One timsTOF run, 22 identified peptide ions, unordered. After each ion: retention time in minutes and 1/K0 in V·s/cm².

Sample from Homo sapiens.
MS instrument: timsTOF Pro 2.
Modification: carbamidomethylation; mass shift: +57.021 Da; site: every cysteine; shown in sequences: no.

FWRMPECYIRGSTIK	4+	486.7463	31.6	0.818
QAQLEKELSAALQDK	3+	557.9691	33.8	0.814
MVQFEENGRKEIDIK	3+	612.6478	25.6	0.865
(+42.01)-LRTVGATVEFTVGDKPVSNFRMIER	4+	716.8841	40.9	0.983
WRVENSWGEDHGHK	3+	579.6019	21.3	0.824
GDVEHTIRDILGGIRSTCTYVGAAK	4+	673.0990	41.4	0.913
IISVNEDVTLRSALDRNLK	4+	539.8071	33.2	0.807
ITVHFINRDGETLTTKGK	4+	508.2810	24.6	0.766
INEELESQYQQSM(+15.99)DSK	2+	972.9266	23.8	1.062
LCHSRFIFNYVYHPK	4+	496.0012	28.9	0.768
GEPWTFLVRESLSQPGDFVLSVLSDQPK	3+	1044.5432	56.5	1.089
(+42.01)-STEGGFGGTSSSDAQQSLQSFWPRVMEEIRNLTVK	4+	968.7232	56.5	1.105
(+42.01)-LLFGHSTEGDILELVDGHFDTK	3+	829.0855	51.6	1.040
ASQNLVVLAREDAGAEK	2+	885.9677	28.4	1.132
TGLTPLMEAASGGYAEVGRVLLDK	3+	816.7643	48.4	1.044
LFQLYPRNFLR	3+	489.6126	38.3	0.804
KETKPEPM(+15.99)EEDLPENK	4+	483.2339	17.3	0.790
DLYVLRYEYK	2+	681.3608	33.5	0.977
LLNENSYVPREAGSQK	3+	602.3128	24.2	0.902
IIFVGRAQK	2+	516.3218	23.1	0.856
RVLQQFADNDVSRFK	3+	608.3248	26.5	0.875
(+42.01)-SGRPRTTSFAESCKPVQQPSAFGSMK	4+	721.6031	26.2	0.931